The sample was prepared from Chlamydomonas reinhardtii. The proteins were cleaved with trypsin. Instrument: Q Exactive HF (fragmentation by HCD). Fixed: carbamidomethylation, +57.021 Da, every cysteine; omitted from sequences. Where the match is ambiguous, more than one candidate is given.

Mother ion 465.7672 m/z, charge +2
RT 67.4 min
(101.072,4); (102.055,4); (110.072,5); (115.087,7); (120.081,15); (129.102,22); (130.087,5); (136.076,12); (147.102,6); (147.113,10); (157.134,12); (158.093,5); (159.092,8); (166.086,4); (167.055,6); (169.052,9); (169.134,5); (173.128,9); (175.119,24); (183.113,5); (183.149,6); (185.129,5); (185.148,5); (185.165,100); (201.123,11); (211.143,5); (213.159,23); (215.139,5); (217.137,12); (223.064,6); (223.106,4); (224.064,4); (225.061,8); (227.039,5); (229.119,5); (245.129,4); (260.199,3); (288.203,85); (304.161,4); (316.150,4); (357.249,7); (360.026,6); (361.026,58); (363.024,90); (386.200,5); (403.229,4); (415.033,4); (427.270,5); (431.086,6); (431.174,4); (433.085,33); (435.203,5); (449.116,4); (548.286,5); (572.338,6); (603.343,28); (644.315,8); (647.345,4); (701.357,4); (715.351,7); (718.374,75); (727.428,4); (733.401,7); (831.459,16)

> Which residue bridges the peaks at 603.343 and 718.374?
The step is 115.031; aspartate (D) has residue mass 115.027 and matches it.

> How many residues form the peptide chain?
8 residues in total.

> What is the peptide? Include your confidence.
VLDSLDLR
P(correct): 98%

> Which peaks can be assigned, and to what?
185.165 [a2]; 288.203 [y2]; 718.374 [y6]; 603.343 [y5]; 175.119 [y1]; 213.159 [b2]; 831.459 [y7]; 201.123 [internal SL]; 173.128 [internal SL-CO]; 158.093 [y1-NH3]; 229.119 [internal LD]; 386.200 [y3-NH3]; 183.113 [internal SL-H2O]; 403.229 [y3]; 316.150 [internal LDS]; 431.174 [internal DSLD]

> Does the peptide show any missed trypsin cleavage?
None were missed.

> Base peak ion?
m/z 185.165 = a2; the first 2 residues (VL), charge 1+, minus CO.